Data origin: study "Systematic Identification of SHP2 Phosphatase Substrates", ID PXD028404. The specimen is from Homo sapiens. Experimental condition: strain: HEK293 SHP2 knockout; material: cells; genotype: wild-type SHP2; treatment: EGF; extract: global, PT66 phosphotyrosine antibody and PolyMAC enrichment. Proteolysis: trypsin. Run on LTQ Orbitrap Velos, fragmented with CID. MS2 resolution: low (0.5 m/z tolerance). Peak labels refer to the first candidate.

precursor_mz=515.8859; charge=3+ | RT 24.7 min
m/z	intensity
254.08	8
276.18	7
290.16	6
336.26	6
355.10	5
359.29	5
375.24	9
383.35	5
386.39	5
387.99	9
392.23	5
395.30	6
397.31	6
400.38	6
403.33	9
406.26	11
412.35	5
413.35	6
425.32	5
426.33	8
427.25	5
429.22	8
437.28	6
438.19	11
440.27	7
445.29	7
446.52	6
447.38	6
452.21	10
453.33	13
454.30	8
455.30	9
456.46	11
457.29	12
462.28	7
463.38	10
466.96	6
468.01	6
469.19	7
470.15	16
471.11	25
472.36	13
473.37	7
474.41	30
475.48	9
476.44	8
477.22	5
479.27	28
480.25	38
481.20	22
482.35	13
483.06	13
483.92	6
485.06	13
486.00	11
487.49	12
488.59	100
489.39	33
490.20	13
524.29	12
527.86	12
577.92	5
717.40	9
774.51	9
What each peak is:
276.18 → y2
336.26 → b6^2
375.24 → y3
387.99 → y6^2
395.30 → b4
406.26 → b8-18^2
438.19 → y7^2
457.29 → y4-17
474.41 → y4
475.48 → y4 M+1
524.29 → b5
527.86 → b9-18^2
717.40 → y5
774.51 → y6
Possible peptides:
1. HADAEM[Oxidation]TGY[Phospho]VVTR (confidence 95%)
Theoretical neutral mass: 1544.6331 Da
Mass error: +1.8 ppm
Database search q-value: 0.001
Species: Homo sapiens
Observed mass: 1544.636 Da
Order taken from the database: H1-A4, T12-R13